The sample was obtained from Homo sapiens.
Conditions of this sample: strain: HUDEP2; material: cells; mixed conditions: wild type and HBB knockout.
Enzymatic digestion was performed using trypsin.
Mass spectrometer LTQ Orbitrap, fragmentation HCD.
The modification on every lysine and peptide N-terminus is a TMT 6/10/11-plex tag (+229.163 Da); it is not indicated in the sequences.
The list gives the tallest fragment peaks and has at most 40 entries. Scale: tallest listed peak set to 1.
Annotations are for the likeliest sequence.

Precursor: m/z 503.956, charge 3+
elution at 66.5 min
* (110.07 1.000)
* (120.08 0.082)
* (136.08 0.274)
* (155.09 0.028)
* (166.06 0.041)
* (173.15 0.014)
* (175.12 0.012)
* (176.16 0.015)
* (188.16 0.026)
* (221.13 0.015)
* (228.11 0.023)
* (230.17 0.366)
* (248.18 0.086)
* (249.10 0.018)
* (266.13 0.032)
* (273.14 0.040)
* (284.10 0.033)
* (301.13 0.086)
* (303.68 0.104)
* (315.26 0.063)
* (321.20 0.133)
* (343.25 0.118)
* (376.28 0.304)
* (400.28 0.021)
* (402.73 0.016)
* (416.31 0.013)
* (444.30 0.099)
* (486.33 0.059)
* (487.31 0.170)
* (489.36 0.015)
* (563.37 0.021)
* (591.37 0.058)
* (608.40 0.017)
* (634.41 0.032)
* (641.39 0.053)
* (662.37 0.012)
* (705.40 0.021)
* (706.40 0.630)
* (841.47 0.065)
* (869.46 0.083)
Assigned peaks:
m/z 376.28: y1 +K
m/z 641.39: y3 +HQ
m/z 321.20: y3²⁺
m/z 402.73: y4²⁺ +Y
m/z 343.25: b1 +L
m/z 444.30: b2 +T
m/z 591.37: b3 +F
m/z 706.40: b4 +D
m/z 869.46: b5 +Y
m/z 486.33: y2-H2O
m/z 487.31: y2-NH3
m/z 315.26: a1
m/z 416.31: a2
m/z 563.37: a3
m/z 841.47: a5
m/z 266.13: internal-HQ
m/z 273.14: internal-YH-CO
m/z 301.13: internal-YH
m/z 110.07: H immonium
m/z 120.08: F immonium
m/z 136.08: Y immonium
m/z 230.17: tag ion
Best candidate: LTFDYHQK
Confidence: confident
Modifications: only the fixed ones | Explained intensity: 88% | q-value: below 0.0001 | Source protein: NudC domain-containing protein 3 (NUDCD3, Q8IVD9) | Protein positions: 308-315 | Species: Homo sapiens | Precursor neutral mass: 1508.846 Da